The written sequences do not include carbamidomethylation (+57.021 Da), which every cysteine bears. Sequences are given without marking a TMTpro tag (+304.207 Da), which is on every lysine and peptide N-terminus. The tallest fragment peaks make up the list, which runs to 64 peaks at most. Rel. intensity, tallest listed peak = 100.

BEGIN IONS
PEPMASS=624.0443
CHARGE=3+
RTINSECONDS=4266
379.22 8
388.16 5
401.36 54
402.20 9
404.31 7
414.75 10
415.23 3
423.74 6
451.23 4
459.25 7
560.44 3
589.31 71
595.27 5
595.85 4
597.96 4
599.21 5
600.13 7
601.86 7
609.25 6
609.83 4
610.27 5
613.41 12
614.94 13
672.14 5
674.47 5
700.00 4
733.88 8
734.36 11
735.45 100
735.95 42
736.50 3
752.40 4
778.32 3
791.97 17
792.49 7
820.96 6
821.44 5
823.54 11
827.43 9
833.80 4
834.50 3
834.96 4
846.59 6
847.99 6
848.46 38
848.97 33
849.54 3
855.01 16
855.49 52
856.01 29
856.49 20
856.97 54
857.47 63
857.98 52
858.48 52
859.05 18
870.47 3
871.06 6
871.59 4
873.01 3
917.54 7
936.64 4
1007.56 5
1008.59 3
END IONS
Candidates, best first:
#1 VGVNTAALARPDLIR: 99%
Modified residues: only the fixed ones
Elemental formula: C76[13C]7H145N23[15N]2O23
Calculated monoisotopic mass: 1869.1121 Da
Bonds covered: 9 of 14
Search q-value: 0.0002
Precursor neutral mass: 1869.111 Da
Matched peaks: 401.36 (y3) | 613.41 (y5) | 734.36 (y14 2+) | 404.31 (b1) | 560.44 (b3) | 674.47 (b4) | 846.59 (b6) | 917.54 (b7) | 735.45 (b12 2+) | 791.97 (b13 2+) | 848.46 (b14 2+) | 823.54 (y7-NH3) | 402.20 (y3 M+1)

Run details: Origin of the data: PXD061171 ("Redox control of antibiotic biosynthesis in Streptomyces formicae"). The sample derives from Streptomyces formicae. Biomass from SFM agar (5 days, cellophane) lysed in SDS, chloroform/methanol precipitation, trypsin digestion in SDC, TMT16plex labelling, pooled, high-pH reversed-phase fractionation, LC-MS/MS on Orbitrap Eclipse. The sample: material: whole-cell biomass; medium: SFM agar; time: 5 days growth. Protein digestion was performed with trypsin. The spectra come from Orbitrap Eclipse, and fragmentation was by CID. Low-resolution MS/MS; allow 0.5 m/z on fragment masses.